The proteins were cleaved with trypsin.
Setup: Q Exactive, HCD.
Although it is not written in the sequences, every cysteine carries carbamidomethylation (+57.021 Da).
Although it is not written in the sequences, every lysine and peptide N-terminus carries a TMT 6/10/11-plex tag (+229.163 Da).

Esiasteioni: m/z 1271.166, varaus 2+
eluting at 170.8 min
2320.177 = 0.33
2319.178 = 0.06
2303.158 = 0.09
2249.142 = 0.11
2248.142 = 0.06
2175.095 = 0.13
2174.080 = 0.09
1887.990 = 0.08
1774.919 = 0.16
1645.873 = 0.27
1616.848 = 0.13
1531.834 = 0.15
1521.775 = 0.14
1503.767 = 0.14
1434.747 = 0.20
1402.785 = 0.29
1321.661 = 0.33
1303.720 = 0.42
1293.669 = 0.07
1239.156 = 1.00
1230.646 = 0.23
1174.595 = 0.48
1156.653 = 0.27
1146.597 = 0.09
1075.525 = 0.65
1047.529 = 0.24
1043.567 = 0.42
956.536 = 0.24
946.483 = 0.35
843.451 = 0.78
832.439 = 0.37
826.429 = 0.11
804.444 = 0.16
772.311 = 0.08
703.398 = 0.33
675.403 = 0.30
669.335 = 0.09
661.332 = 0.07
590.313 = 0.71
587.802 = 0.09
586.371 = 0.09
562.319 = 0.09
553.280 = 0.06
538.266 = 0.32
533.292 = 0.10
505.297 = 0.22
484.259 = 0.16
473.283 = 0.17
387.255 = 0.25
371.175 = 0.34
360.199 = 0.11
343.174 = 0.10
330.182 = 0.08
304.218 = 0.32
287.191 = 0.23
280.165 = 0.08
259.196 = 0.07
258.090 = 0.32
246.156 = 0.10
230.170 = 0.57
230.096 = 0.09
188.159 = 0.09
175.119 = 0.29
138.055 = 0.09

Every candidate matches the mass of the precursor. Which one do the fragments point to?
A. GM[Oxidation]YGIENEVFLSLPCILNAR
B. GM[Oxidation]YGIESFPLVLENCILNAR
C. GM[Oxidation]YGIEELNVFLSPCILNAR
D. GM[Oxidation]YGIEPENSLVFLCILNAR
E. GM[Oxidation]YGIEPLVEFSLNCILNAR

Candidate A: GM[Oxidation]YGIENEVFLSLPCILNAR.

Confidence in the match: probable
Assignments: y1 (175.119) | y2 (246.156) | y3 (360.199) | y4 (473.283) | y5 (586.371) | y7 (843.451) | y8 (956.536) | y9 (1043.567) | y10 (1156.653) | y11 (1303.720) | y12 (1402.785) | y13 (1531.834) | y14 (1645.873) | y15 (1774.919) | y16 (1887.990) | b1 (287.191) | y3-NH3 (343.174) | y7-NH3 (826.429) | b3-CH4SO (533.292) | b4-CH4SO (590.313) | b5-CH4SO (703.398) | b6-CH4SO (832.439) | b7-CH4SO (946.483) | b8-CH4SO (1075.525) | b9-CH4SO (1174.595) | b10-CH4SO (1321.661) | b11-CH4SO (1434.747) | b12-CH4SO (1521.775) | a1 (259.196) | parent-CH4SO^2 (1239.156) | LPC internal (371.175) | LPCI internal (484.259) | PCILNA internal (669.335) | whole tag (230.170)